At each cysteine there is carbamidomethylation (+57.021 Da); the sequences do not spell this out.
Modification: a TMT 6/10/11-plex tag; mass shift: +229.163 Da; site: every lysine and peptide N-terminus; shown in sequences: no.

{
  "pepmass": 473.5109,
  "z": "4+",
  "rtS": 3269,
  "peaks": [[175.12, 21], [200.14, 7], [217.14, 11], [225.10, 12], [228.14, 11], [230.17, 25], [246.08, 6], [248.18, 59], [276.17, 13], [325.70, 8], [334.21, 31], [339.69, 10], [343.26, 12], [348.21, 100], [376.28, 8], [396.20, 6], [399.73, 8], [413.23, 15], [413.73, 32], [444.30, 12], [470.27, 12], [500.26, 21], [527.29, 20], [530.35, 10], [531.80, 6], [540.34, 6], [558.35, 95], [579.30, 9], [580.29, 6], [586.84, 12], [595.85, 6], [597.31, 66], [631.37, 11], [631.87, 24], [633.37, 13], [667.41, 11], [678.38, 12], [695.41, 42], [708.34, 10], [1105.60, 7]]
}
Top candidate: LTNHMINLQPSHTR (99%)
Share of listed intensity explained: 74%
Backbone bonds with an ion: 12 of 13
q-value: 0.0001
Ion assignments:
ion	m/z
y1	175.12
internal IN-28	200.14
internal SH	225.10
internal IN	228.14
intact tag	230.17
y2	276.17
b4-17^2	339.69
b1	343.26
b4^2	348.21
y3-17	396.20
y3	413.23
b5^2	413.73
b2	444.30
b6^2	470.27
y4	500.26
b7^2	527.29
a3	530.35
b3-18	540.34
b3	558.35
y5-18	579.30
y5-17	580.29
y5	597.31
a4	667.41
b4-17	678.38
b4	695.41
y6-17	708.34

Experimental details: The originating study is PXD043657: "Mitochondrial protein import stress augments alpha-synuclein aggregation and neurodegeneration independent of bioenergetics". Species: Mus musculus. Sample details: material: spinal cord, Triton X-100 insoluble fraction; extract: 0.5% Triton X-100 insoluble fraction. Protease used: trypsin. The measurements were made on Orbitrap Fusion Lumos.